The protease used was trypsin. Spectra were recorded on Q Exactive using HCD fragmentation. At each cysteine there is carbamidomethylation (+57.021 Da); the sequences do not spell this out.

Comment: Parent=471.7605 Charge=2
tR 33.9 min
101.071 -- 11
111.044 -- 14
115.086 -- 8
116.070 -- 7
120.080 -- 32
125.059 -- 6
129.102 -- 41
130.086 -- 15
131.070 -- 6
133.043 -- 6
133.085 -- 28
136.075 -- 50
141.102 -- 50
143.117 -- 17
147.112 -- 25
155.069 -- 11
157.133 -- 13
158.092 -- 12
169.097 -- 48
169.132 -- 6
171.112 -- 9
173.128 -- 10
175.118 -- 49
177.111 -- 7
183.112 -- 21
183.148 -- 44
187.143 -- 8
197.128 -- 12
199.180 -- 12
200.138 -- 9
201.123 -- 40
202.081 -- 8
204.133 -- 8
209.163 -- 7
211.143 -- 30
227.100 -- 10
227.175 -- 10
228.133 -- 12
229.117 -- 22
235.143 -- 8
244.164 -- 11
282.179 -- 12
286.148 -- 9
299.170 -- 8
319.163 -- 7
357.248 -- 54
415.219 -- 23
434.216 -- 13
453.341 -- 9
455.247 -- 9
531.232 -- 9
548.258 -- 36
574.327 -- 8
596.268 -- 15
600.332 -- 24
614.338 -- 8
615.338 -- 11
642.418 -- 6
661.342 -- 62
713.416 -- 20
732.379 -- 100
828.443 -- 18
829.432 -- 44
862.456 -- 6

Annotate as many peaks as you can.
101.071 = imm. Q, 158.092 = y1-NH3, 175.118 = y1, 183.148 = a2, 211.143 = b2, 282.179 = b3, 286.148 = y2-NH3, 299.170 = internal ALN, 415.219 = y7^2, 434.216 = y3, 531.232 = y4-NH3, 548.258 = y4, 661.342 = y5, 732.379 = y6, 829.432 = y7

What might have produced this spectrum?
LPALNMQR
Confidence: 99%

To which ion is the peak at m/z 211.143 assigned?
The peak at m/z 211.143 is b2: the first 2 residues (LP), charge 1+.

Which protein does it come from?
Myeloperoxidase (MPO, P05164, Homo sapiens), residues 583 to 590.

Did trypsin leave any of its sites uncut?
None.